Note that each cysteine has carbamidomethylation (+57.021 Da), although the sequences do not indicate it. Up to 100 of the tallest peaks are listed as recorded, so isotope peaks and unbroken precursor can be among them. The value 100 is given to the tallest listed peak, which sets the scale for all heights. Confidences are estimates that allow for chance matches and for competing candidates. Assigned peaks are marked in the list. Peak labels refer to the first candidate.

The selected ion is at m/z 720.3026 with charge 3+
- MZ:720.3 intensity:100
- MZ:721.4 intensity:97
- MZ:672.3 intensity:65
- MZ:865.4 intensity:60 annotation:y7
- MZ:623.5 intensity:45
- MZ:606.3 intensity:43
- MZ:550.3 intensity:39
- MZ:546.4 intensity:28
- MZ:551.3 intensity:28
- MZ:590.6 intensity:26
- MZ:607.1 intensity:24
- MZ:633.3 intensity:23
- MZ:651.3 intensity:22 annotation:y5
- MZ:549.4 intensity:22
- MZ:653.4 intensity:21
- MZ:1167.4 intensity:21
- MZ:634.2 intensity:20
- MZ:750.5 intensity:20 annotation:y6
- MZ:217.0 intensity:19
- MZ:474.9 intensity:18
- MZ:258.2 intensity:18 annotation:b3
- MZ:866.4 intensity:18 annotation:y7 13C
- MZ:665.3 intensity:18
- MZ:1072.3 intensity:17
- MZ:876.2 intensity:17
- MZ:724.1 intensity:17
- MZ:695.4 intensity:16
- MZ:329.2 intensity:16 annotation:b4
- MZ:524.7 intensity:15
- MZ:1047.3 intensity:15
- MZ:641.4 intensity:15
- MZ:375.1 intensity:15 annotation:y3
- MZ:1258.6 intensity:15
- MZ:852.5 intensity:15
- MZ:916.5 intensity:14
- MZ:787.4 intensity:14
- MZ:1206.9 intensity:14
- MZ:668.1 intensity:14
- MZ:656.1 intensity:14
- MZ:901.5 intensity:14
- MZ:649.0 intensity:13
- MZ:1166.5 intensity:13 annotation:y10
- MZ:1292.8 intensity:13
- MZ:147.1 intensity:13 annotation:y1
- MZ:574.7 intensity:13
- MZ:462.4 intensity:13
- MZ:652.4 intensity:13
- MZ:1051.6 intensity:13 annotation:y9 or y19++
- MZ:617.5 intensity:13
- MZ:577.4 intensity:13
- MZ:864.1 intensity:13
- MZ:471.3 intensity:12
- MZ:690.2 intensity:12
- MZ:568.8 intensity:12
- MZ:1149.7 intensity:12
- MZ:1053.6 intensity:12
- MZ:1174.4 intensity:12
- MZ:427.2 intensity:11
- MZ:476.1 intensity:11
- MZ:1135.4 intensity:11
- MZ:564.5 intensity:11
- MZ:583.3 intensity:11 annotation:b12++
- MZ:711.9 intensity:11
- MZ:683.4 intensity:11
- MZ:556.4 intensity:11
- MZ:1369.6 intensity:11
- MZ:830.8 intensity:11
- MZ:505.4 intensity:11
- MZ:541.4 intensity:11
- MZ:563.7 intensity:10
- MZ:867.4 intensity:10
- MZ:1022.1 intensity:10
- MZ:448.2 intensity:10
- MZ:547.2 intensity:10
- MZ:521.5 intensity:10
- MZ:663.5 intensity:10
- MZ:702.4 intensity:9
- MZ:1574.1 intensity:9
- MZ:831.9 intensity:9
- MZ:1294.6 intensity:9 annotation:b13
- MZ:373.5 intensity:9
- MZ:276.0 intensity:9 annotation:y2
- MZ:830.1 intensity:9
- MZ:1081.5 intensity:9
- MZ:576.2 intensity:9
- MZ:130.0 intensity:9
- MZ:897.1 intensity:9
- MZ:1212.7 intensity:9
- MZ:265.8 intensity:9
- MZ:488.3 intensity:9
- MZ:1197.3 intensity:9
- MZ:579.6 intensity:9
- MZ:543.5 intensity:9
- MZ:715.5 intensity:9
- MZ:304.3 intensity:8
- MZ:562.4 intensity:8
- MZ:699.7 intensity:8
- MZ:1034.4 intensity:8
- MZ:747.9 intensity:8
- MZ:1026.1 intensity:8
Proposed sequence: GAEAFGDSEEDGEDVFEVEK
P(correct): 99%
Runners-up: none in contention
PTMs: none
Matched intensity: 14%
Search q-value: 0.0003
Taxon: Homo sapiens
Observed mass: 2157.886 Da
Order not fixed by the main ion series: G1-E3, F5-E10, D11-G12, F16-E17

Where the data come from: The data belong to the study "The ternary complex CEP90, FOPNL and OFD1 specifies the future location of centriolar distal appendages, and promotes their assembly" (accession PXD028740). Source species: Homo sapiens. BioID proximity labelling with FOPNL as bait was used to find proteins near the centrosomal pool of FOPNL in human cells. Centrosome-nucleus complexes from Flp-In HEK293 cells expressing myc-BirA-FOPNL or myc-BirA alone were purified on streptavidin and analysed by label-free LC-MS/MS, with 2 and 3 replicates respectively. The sample: strain: HEK293 Flp-In T-REx; material: centrosome-nucleus complexes; extract: streptavidin pull-down (BioID). The proteins were cleaved with trypsin. Measured on Orbitrap Fusion (CID). Expect fragment mass errors of up to 0.5 m/z.